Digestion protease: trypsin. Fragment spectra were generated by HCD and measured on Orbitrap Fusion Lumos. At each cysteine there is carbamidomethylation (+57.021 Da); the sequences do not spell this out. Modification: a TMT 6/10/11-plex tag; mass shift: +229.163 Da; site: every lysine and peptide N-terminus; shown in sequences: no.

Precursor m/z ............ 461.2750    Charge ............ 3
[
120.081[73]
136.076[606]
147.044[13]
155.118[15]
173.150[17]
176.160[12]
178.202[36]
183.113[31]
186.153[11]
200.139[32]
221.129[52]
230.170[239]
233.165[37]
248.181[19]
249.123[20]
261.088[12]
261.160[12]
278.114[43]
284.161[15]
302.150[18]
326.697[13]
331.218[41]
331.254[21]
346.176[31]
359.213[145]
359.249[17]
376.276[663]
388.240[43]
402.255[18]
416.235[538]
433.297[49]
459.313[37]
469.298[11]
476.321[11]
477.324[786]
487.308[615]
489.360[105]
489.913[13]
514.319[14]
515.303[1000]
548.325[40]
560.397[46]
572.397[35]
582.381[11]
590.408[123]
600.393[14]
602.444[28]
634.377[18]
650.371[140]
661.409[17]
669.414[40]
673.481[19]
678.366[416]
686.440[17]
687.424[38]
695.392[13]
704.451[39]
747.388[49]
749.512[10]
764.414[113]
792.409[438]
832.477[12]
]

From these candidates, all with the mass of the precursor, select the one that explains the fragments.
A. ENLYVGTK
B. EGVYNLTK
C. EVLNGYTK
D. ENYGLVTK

(B)
Number of matched b and y ions: 3 for A, 9 for B, 3 for C and 3 for D.

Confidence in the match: confident, 99%
Annotated peaks:
136.076  Imm-Y
230.170  tag ion
278.114  int. YN
331.218  a1
359.213  b1
359.249  y1-NH3
376.276  y1
388.240  a2
416.235  b2
459.313  y2-H2O
477.324  y2
487.308  a3
515.303  b3
572.397  y3-H2O
590.408  y3
650.371  a4
678.366  b4
686.440  y4-H2O
687.424  y4-NH3
704.451  y4
764.414  a5
792.409  b5